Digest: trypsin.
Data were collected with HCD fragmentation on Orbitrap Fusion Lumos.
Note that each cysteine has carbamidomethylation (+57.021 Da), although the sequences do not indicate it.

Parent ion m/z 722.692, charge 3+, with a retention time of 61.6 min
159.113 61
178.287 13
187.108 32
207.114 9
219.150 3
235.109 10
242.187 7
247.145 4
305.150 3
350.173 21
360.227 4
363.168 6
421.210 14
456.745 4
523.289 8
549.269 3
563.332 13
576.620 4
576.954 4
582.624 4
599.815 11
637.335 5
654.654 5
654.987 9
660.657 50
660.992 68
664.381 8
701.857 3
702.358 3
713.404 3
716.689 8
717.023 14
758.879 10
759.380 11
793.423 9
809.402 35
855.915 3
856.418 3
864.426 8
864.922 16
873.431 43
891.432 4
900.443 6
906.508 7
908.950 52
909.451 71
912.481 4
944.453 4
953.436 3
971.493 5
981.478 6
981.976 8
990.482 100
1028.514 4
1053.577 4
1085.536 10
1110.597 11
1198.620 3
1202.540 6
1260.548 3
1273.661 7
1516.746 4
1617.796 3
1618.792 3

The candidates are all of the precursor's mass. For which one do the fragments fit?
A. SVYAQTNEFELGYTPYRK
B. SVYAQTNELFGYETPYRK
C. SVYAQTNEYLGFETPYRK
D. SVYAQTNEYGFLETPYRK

D, SVYAQTNEYGFLETPYRK.

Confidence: high
Ions assigned: 159.11 a2; 187.11 b2; 207.11 internal YA-CO; 235.11 internal YA; 350.17 b3; 363.17 internal YAQ; 421.21 b4; 549.27 b5; 563.33 y4; 637.34 y10 2+; 660.66 y16 3+; 660.99 y16 3+ M+1; 664.38 y5; 701.86 y11 2+; 702.36 y11 2+ M+1; 716.69 parent-H2O 3+; 717.02 parent-H2O 3+ M+1; 758.88 y12 2+; 759.38 y12 2+ M+1; 793.42 y6; 809.40 y13 2+; 864.43 y14-H2O 2+; 864.92 y14-NH3 2+; 873.43 y14 2+; 900.44 y15-NH3 2+; 906.51 y7; 908.95 y15 2+; 909.45 y15 2+ M+1; 981.48 y16-H2O 2+; 981.98 y16-NH3 2+; 990.48 y16 2+; 1053.58 y8; 1110.60 y9; 1260.55 b11; 1273.66 y10; 1516.75 y12; 1617.80 y13; 1618.79 y13 M+1